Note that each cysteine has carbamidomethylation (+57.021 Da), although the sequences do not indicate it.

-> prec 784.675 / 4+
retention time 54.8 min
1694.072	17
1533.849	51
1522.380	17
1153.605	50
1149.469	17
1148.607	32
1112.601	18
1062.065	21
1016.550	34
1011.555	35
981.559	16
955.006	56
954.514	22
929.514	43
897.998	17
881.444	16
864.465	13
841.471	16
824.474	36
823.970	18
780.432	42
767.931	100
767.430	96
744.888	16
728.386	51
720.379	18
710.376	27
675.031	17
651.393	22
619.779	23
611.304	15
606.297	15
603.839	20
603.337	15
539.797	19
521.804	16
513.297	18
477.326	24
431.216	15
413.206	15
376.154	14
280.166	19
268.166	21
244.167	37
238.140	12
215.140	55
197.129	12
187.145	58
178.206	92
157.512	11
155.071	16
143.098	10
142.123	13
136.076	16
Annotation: a2 at 187.145 | b2-H2O at 197.129 | b2 at 215.140 | y2 at 244.167 | int LPG at 268.166 | int LN(deam)M(ox) at 376.154 | b4-H2O at 413.206 | b4 at 431.216 | y5 at 606.297 | b6-H2O at 611.304 | b7-H2O at 710.376 | b7 at 728.386 | y14 2+ at 767.430 | y14 2+ 13C at 767.931 | y15 2+ at 823.970 | b8 at 841.471 | y8 at 929.514 | y17 2+ at 955.006 | y18 2+ at 1011.555 | y9 at 1016.550 | y19 2+ at 1062.065 | y20 2+ at 1112.601 | y10 at 1153.605 | y14 at 1533.849
Hits: {"ITTDPTVLATTLN(deam)M(ox)LPGLIHSPLICTTPK": "85%"}
Modified residues: deamidation on N13 and oxidation on M14
Monoisotopic mass: 3134.6607 Da
Share of listed intensity explained: 58%
Cleavages seen: 15 of 28
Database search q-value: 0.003
Neutral mass: 3134.671 Da

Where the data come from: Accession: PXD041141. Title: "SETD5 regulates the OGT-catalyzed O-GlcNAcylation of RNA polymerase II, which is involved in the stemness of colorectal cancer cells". The specimen is from Homo sapiens. Sample details: material: cells; genotype: overexpression of Flag-tagged SETD5 and OGT; treatment: Thiamet-G (OGA inhibitor); extract: anti-FLAG immunoprecipitation, SETD5 gel band in-gel tryptic digest. Digestion of the proteins employed trypsin. The mass spectrometer used was Orbitrap Fusion Lumos, with HCD as the fragmentation method.